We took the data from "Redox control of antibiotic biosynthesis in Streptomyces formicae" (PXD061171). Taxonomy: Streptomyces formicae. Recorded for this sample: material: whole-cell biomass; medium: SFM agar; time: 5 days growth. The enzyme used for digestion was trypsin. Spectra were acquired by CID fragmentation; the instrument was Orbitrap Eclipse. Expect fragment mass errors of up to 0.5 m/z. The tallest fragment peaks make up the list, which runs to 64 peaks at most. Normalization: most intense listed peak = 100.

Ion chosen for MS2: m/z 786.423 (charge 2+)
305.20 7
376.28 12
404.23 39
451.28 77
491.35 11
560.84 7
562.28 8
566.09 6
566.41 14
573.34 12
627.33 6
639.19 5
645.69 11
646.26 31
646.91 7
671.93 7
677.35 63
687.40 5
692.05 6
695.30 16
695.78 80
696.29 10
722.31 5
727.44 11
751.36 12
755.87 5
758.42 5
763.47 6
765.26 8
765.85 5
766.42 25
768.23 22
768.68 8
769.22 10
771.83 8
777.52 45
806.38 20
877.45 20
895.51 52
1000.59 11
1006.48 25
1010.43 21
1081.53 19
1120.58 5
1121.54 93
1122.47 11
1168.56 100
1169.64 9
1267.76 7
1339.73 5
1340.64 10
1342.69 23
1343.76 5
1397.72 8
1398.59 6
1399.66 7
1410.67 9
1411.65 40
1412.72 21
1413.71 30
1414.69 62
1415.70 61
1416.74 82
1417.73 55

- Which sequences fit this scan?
  (tmtpro)-VSADEAEDK(tmtpro)
Assignment confidence: near certain, 99%

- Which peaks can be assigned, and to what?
  m/z 376.28: a1
m/z 404.23: b1
m/z 451.28: y1
m/z 491.35: b2
m/z 562.28: b3
m/z 566.41: y2
m/z 677.35: b4
m/z 695.30: y3
m/z 766.42: y4
m/z 777.52: precursor-H2O++
m/z 806.38: b5
m/z 877.45: b6
m/z 895.51: y5
m/z 1006.48: b7
m/z 1010.43: y6
m/z 1081.53: y7
m/z 1121.54: b8
m/z 1122.47: b8 iso1
m/z 1168.56: y8
m/z 1169.64: y8 iso1

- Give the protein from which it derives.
  CobN component of cobalt chelatase involved in B12 biosynthesis (KY5_6081c, A0A291QHA5), residues 786 to 794.

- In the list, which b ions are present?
  b1, b2, b3, b4, b5, b6, b7 and b8.

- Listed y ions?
  y1, y2, y3, y4, y5, y6, y7 and y8.

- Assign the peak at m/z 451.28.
  m/z: 451.28 | Ion: y1 | Description: the last residue (K), charge 1+